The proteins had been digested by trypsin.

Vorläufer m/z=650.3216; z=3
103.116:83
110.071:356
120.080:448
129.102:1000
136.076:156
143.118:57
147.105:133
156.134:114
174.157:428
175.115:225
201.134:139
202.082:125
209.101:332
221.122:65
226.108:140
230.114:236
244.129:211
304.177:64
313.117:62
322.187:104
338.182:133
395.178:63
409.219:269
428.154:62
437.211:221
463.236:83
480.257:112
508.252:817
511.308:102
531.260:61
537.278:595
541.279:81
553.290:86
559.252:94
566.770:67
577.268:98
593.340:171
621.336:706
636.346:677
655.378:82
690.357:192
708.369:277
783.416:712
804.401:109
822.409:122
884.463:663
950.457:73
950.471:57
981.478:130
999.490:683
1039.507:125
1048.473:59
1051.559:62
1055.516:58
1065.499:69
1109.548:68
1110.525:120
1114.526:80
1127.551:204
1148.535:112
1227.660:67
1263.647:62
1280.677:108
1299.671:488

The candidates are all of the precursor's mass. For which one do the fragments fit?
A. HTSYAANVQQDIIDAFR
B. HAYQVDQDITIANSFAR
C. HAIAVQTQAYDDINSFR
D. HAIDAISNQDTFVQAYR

The answer is D, HAIDAISNQDTFVQAYR.

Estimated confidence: very high, 99%
Annotation: 110.07 is imm H; 120.08 is imm F; 136.08 is imm Y; 202.08 is int SN; 209.10 is b2; 304.18 is b3-H2O; 322.19 is b3; 338.18 is y2; 409.22 is y3; 437.21 is b4; 480.26 is a5; 508.25 is b5; 537.28 is y4; 593.34 is a6; 621.34 is b6; 636.35 is y5; 690.36 is b7-H2O; 708.37 is b7; 783.42 is y6; 804.40 is b8-H2O; 822.41 is b8; 884.46 is y7; 950.47 is b9; 981.48 is y8-H2O; 999.49 is y8; 1048.47 is b10-NH3; 1065.50 is b10; 1109.55 is y9-H2O; 1110.53 is y9-NH3; 1127.55 is y9; 1148.54 is b11-H2O